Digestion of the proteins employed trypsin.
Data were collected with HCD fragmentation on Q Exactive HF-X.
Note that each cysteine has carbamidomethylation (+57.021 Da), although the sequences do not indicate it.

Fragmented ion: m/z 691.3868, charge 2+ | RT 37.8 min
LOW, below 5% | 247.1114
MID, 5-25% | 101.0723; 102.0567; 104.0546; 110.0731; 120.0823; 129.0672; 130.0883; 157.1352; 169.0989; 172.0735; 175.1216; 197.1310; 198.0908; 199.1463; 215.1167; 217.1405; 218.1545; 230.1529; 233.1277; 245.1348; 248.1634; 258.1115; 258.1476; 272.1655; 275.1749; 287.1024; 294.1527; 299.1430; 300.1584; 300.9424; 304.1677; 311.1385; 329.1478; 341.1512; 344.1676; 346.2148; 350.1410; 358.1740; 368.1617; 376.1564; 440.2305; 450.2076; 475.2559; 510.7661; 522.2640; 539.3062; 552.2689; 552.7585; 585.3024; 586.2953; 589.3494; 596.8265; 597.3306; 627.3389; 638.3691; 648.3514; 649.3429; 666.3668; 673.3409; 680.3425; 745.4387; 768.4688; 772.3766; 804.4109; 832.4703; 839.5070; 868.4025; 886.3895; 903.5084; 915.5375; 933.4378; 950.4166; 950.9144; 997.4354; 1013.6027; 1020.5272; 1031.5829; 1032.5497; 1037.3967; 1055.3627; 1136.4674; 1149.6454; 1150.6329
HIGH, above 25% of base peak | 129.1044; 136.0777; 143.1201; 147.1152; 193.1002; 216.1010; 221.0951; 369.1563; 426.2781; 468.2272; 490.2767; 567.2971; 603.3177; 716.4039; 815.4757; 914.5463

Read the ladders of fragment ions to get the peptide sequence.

Precursor (2+) at m/z 691.3868: neutral mass 1380.759 Da.

y ladder, starting at 19.018 for water plus a proton, read from the C-terminus:
y1 147.1152: +128.0974 = K
y2 275.1749: +128.0597 = Q
y3 346.2148: +71.0399 = A
y4 475.2559: +129.0411 = E
y5 603.3177: +128.0618 = Q
y6 716.4039: +113.0862 = L/I
y7 815.4757: +99.0718 = V
y8 914.5463: +99.0706 = V
y9 1013.6027: +99.0564 = V
MH+ exceeds the last y ion by 368.16, corresponding to an unresolved gap

b ladder as read from the N-terminus, with a proton (1.007) as the base:
b2 216.1010: +215.0937 = a gap that fits N + T, or Q + S (order open)
b3 369.1563: +153.0553 = H(+15.99)
b4 468.2272: +99.0709 = V
b5 567.2971: +99.0699 = V
b6 666.3668: +99.0697 = V

These singly charged ions give only part of the sequence: {215.0937}H(ox)VVVLQEAQK. L = Leu or Ile.

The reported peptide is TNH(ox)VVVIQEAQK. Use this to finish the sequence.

215.0937 = TN (calculated 215.091)
Its calculated mass is 1380.736 Da, and the precursor gives 1380.759.

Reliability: 90%
Interpreted peaks:
| m/z | ion |
|---|---|
| 147.1152 | y1 |
| 275.1749 | y2 |
| 346.2148 | y3 |
| 475.2559 | y4 |
| 603.3177 | y5 |
| 716.4039 | y6 |
| 815.4757 | y7 |
| 914.5463 | y8 |
| 1013.6027 | y9 |
| 216.1010 | b2 |
| 369.1563 | b3 |
| 468.2272 | b4 |
| 567.2971 | b5 |
| 666.3668 | b6 |
| 129.1044 | y1-H2O |
| 130.0883 | y1-NH3 |
| 258.1476 | y2-NH3 |
| 585.3024 | y5-H2O |
| 586.2953 | y5-NH3 |
| 1149.6454 | y10-NH3 |
| 198.0908 | b2-H2O |
| 648.3514 | b6-H2O |
| 649.3429 | b6-NH3 |
| 440.2305 | a4 |
| 638.3691 | a6 |
| 311.1385 | int. QEA-H2O |
| 329.1478 | int. QEA |
| 101.0723 | imm Q |
| 102.0567 | imm E |
| 110.0731 | imm H |